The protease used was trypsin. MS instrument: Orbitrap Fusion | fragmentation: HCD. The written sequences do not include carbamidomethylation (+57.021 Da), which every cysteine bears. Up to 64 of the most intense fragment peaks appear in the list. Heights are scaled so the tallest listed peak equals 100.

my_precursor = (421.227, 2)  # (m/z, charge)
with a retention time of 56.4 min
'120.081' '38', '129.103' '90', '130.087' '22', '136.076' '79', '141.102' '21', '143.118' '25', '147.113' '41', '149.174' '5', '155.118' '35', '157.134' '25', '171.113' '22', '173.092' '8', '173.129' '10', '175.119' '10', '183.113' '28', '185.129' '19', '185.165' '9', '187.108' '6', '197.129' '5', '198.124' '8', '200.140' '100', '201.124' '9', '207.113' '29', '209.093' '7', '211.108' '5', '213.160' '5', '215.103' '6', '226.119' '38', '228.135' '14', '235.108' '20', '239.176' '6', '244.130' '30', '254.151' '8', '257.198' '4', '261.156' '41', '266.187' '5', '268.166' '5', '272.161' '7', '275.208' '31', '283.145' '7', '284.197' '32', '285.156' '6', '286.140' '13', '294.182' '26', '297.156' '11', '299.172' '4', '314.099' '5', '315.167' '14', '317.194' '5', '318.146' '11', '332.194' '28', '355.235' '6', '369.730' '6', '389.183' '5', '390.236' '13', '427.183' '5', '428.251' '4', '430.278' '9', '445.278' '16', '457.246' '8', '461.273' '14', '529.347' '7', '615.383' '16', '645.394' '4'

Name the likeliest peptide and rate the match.
1) VADVYFK 95%

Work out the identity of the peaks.
imm F at 120.08 | y1-18 at 129.10 | y1-17 at 130.09 | imm Y at 136.08 | a2 at 143.12 | y1 at 147.11 | b2 at 171.11 | b3 at 286.14 | y2 at 294.18 | y3 at 457.25
Apparently also in the isolation window: NIGILANK (2+), giving b2 at 228.14 | y2 at 261.16 | b3 at 285.16 | y3 at 332.19 | y4 at 445.28 | y6 at 615.38